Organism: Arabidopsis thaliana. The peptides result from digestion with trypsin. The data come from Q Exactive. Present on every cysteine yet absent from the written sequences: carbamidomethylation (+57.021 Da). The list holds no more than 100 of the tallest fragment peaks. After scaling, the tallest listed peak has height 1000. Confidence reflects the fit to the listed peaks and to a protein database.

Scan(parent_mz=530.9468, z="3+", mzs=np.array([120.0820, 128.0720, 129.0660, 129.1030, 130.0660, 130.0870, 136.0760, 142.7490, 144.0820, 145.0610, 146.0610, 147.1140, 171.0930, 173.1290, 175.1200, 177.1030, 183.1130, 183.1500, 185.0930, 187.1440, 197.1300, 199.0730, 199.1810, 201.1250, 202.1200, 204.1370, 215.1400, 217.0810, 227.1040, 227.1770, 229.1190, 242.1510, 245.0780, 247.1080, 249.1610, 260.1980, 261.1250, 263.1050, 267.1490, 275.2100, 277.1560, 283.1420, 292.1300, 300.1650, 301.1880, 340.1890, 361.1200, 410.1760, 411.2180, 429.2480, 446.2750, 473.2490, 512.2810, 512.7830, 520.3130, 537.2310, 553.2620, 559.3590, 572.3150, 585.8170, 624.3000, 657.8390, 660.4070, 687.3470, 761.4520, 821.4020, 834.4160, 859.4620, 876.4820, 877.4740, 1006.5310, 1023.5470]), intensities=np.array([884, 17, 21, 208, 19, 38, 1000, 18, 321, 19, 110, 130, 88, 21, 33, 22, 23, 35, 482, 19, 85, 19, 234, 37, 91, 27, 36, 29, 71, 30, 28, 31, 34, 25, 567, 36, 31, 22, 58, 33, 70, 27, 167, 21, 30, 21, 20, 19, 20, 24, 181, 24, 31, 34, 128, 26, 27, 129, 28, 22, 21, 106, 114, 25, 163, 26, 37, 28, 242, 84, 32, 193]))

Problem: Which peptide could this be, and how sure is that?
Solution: YISGFFDTTIGNKK, 99%

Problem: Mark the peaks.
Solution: 147.1140 [y1], 275.2100 [y2], 446.2750 [y4], 559.3590 [y5], 660.4070 [y6], 761.4520 [y7], 876.4820 [y8], 1023.5470 [y9], 512.2810 [y9(2+)], 585.8170 [y10(2+)], 657.8390 [y12(2+)], 277.1560 [b2], 129.1030 [y1-H2O], 130.0870 [y1-NH3], 429.2480 [y4-NH3], 859.4620 [y8-NH3], 1006.5310 [y9-NH3], 249.1610 [a2], 145.0610 [internal SG], 173.1290 [internal IS-CO], 183.1130 [internal IS-H2O], 187.1440 [internal TI-CO], 197.1300 [internal TI-H2O], 199.0730 [internal DT-H2O], 201.1250 [internal IS], 215.1400 [internal TI], 217.0810 [internal DT], 263.1050 [internal FD], 292.1300 [internal SGF], 410.1760 [internal FFD], 120.0820 [imm(F)], 136.0760 [imm(Y)], 512.7830 [y9(2+) M+1]